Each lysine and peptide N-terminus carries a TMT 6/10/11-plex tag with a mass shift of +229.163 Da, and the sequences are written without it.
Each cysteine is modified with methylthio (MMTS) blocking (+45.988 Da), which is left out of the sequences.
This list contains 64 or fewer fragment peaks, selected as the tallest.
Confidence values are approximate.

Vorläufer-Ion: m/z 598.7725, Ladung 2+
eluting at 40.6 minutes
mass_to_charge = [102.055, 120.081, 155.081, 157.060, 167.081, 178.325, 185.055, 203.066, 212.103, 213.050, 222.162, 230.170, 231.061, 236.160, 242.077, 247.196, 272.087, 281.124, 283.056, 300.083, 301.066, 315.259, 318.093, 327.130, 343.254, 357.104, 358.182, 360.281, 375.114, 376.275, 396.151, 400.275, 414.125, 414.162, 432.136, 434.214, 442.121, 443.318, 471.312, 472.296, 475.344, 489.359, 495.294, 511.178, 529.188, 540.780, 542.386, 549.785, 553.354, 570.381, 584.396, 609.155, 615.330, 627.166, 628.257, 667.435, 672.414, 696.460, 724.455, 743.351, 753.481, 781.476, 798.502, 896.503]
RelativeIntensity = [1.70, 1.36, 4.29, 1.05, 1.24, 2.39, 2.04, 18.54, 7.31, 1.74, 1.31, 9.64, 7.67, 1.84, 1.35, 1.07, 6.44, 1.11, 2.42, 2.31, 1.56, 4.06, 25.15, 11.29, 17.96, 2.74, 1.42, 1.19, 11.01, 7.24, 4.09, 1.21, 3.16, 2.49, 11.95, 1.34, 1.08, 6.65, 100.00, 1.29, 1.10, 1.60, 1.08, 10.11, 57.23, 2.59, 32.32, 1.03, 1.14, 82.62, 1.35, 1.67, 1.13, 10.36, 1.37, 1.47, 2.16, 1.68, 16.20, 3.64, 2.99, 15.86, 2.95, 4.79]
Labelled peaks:
- y6, 627.17
- b1 +L, 343.25
- b2 +Q, 471.31
- b3 +V, 570.38
- b4 +P, 667.44
- b5 +G, 724.46
- b6 +G, 781.48
- b7 +D, 896.50
- y2-H3PO4, 203.07
- y3-H3PO4, 318.09
- y4-H3PO4, 375.11
- y5-H3PO4, 432.14
- y6-H3PO4, 529.19
- y6-H2O, 609.16
- y7-H3PO4, 628.26
- b3-NH3, 553.35
- a1, 315.26
- a2, 443.32
- a3, 542.39
- a5, 696.46
- a6, 753.48
- prec-H3PO4^2, 549.79
- internal PG, 155.08
- internal PGG, 212.10
- internal PGGD, 327.13
- intact tag, 230.17
Candidate sequences:
#1 LQVPGGDS[+79.9663]D | 99%
Elemental formula: C44[13C]4H79N11[15N]O21P
Calculated mass: 1195.5325 Da
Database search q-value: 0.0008
Protein: Obscurin (Obscn, A2AAJ9)
Taxon: Mus musculus
Observed mass: 1195.530 Da
Termini: one end was not made by the enzyme
Order taken from the database: S8-D9

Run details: In terms of species, the sample is from Mus musculus. Sample conditions: strain: C57BL/6J; material: quadriceps muscle; extract: TiO2 phosphopeptide enrichment (acetyl-lysine flow-through); sex: female; mixed groups: young, aged, aged + Corylin, pooled reference. The digestion used trypsin. The instrument in this experiment was Orbitrap Fusion Lumos.